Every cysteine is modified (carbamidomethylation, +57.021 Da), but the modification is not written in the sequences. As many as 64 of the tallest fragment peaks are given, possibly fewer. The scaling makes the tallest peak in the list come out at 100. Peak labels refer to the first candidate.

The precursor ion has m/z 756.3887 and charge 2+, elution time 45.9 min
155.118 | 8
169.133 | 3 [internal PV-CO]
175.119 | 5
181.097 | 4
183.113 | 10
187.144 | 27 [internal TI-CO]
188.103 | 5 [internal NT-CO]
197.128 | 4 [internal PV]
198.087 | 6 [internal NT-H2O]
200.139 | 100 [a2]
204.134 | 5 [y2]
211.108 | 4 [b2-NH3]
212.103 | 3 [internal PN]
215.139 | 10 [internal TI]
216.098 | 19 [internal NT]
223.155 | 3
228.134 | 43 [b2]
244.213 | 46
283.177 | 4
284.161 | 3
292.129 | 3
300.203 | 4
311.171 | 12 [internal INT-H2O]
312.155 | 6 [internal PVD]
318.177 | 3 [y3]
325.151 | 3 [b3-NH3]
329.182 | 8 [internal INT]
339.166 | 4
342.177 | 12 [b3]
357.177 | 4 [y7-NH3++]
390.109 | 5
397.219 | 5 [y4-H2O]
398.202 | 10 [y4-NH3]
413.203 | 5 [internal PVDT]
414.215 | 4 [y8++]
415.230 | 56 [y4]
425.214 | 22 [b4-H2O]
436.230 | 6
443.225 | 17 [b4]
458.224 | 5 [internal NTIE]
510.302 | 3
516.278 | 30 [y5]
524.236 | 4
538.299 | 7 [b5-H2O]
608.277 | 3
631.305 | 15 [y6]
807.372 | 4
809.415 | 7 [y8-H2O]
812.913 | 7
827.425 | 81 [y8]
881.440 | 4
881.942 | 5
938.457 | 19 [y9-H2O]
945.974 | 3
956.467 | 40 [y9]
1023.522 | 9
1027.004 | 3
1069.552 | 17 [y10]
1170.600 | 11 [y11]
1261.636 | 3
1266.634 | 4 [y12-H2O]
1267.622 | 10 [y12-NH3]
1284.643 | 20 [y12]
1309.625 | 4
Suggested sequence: NINTIEPVDTPNGK
Conf.: 0.99
Lower-ranked matches: -
Elemental formula: C64H106N18O24; Monoisotopic mass: 1510.7627 Da; Error: +0.1 ppm; Matched intensity: 81%; Backbone bonds with an ion: 10 of 13; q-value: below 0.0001; From protein: VASt domain-containing protein (EHI_024350, C4M0I0); Protein positions: 450-463; Organism: Entamoeba histolytica; Observed mass: 1510.763 Da

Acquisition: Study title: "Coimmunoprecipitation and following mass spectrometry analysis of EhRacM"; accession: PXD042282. Sample: Entamoeba histolytica HM-1:IMSS. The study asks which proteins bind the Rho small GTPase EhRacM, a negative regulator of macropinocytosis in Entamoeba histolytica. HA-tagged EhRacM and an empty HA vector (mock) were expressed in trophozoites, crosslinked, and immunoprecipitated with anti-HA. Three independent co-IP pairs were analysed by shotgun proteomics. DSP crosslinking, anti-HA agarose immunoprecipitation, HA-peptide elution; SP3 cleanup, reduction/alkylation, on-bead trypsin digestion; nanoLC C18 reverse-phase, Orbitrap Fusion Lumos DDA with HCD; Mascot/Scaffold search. Recorded for this sample: strain: HM-1:IMSS; material: trophozoites; genotype: empty vector (pEhEx-HA mock); treatment: DSP crosslinking; medium: BIS medium; extract: anti-HA co-immunoprecipitation eluate. Digestion of the proteins employed trypsin. The peptides were measured on Orbitrap Fusion Lumos.